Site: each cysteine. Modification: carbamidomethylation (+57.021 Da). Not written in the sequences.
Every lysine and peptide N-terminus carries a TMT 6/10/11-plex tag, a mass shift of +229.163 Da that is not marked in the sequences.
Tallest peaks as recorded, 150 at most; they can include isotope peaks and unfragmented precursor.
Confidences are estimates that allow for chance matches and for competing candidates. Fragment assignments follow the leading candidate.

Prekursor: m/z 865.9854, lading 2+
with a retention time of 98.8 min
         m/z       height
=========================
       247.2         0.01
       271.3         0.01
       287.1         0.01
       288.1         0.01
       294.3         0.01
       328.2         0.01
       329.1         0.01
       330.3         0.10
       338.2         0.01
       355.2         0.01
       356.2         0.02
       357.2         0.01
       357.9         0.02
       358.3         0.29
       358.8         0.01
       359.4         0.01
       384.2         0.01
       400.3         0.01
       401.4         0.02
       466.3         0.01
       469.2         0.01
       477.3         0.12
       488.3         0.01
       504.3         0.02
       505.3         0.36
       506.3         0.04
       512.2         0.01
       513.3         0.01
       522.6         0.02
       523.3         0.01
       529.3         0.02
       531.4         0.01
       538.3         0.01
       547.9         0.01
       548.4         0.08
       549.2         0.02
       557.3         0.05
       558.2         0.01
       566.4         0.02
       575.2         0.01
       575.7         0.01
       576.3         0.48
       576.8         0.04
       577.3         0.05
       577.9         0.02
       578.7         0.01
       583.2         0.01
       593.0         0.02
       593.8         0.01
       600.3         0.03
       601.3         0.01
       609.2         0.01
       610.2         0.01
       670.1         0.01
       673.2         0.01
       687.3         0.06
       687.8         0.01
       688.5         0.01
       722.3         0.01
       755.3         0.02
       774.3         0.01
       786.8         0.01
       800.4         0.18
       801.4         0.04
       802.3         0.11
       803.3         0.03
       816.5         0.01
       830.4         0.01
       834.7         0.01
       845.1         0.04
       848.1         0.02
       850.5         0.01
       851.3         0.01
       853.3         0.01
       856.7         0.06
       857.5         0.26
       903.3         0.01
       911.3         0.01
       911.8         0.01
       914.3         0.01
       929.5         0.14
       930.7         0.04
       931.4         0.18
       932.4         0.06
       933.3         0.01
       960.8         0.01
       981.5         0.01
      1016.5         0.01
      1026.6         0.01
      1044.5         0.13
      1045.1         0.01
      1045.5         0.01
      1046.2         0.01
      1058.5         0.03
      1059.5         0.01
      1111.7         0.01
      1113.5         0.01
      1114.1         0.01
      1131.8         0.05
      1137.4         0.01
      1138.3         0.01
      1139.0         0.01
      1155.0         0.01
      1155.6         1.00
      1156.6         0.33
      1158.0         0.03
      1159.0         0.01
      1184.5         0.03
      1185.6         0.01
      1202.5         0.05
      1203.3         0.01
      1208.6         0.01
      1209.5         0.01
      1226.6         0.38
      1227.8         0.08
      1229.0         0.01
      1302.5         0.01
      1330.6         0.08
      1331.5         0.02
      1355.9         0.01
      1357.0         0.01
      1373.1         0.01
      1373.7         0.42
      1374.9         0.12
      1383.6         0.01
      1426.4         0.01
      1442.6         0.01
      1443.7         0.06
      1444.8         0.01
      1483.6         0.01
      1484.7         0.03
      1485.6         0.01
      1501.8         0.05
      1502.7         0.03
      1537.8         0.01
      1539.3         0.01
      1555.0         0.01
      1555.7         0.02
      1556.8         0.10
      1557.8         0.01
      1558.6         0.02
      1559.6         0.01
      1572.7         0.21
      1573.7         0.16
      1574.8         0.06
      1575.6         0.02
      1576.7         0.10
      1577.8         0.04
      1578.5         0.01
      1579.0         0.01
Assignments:
y(5) 600.3
y(7) +IS 800.4
y(8) +E 929.5
y(9) +E 1058.5
y(10) +P 1155.6
y(11) +A 1226.6
y(12) +F 1373.7
b(1) +Q 358.3
b(2) +F 505.3
b(3) +A 576.3
b(5) +PE 802.3
b(6) +E 931.4
b(7) +I 1044.5
b(9) +SA 1202.5
b(10) +Q 1330.6
b(11) +I 1443.7
b(12) +L 1556.8
b(9)-H2O 1184.5
a(1) 330.3
a(2) 477.3
a(3) 548.4
b(2) iso1 506.3
y(5) iso1 601.3
y(7) iso1 801.4
b(5) iso1 803.3
y(8) iso1 930.7
b(6) iso1 932.4
y(9) iso1 1059.5
y(10) iso1 1156.6
y(11) iso1 1227.8
b(10) iso1 1331.5
b(11) iso1 1444.8
b(12) iso1 1557.8
Proposed peptide: QFAPEEISAQILR - firm, 99%
PTMs: only the fixed ones
Chemical formula: C75[13C]4H128N19[15N]O23
Theoretical neutral mass: 1729.9566 Da
Mass error: -0.2 ppm
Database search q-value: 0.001
Measured neutral mass: 1729.956 Da

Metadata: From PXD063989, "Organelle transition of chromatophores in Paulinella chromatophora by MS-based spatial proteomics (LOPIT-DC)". The sample analysed here came from Paulinella chromatophora. Spatial proteomics (LOPIT-DC) of the amoeba Paulinella chromatophora to map protein localisation, including the recently acquired photosynthetic chromatophore organelle. Four independent cultures were lysed and fractionated by differential ultracentrifugation into 10 fractions plus whole cell lysate, which were TMT-labelled and pooled per replicate. Bead-beating lysis, differential centrifugation into 10 fractions plus lysate; protein aggregation capture with trypsin digestion; TMT 11-plex labelling and pooling; 8 peptide fractions by BioSPE PepFrac tips; Orbitrap Fusion Lumos. The sample: material: cells; channels: 10 differential centrifugation fractions plus whole cell lysate. Cleaved with trypsin. Measured on Orbitrap Fusion Lumos (CID). MS2 resolution: low (0.5 m/z tolerance).